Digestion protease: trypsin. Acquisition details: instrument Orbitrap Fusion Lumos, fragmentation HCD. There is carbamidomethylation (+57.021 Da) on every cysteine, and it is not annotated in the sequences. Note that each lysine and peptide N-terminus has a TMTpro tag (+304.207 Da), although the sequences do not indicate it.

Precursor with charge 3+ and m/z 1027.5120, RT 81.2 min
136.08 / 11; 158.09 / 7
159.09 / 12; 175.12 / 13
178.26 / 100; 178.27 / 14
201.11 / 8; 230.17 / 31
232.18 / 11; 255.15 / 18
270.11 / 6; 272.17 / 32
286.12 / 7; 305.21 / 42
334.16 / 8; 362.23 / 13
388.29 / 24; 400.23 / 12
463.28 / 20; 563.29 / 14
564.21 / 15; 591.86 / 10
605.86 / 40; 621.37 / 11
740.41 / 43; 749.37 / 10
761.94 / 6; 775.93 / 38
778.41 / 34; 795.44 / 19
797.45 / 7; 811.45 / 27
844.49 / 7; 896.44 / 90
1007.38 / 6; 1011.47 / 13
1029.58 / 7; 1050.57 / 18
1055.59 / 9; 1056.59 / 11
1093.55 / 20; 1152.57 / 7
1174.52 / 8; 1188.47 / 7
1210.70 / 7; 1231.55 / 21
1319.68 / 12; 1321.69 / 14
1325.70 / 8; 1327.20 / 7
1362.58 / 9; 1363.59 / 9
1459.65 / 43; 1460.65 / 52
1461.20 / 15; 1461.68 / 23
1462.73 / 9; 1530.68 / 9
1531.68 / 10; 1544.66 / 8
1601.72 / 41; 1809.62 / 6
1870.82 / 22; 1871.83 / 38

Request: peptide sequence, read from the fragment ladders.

For the precursor at m/z 1027.5120 in charge state 3+, the neutral mass is 3079.514 Da.

Reading the y ions from the C-terminus, with water plus a proton (19.018) as the start:
y1 175.12: +156.10 = R
y2 272.17: +97.05 = P
y3 400.23: +128.06 = Q
y4 563.29: +163.06 = Y
y5 749.37: +186.08 = W
y6 896.44: +147.07 = F
y7 1011.47: +115.03 = D
y8 1174.52: +163.05 = Y
y9 1231.55: +57.03 = G
y10 1362.58: +131.03 = M
y11 1459.65: +97.07 = P
y12 1530.68: +71.03 = A
y13 1601.72: +71.04 = A
y(n) 1870.82: +269.10 = an unassigned stretch
From the final y ion to the whole peptide (MH+): 1209.70 = an unassigned stretch

b ladder (N-terminus first), start = proton (1.007):
b1 362.23: +361.22 = G with the terminal +304.21
b2 463.28: +101.05 = T
b4 778.41: +315.13 = a gap that may be E + W (this step gives no order)
b5 1210.70: +432.29 = K(+304.21)

What the steps support is GT[315.13]K[269.10]AAPMGYDFWYQPR; they leave the rest open.

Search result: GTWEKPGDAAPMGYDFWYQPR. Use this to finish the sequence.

315.13 = WE (calculated 315.122)
269.10 = PGD (calculated 269.101)
Peptide mass: 3079.515 Da (calculated).

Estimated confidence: 0.99
Fragment assignments: 136.08: Imm-Y | 158.09: y1-NH3 | 159.09: Imm-W | 175.12: y1 | 255.15: y2-NH3 | 270.11: internal PGD | 272.17: y2 | 286.12: internal PMG | 305.21: whole tag | 334.16: internal FW | 362.23: b1 | 400.23: y3 | 463.28: b2 | 563.29: y4 | 564.21: internal PMGYD | 605.86: b5++ | 621.37: a3 | 740.41: b8++ | 749.37: y5 | 775.93: b9++ | 778.41: b4 | 811.45: b10++ | 896.44: y6 | 1011.47: y7 | 1174.52: y8 | 1210.70: b5 | 1231.55: y9 | 1362.58: y10 | 1363.59: y10 M+1 | 1459.65: y11 | 1460.65: y11 M+1 | 1530.68: y12 | 1531.68: y12 M+1 | 1601.72: y13 | 1870.82: y16 | 1871.83: y16 M+1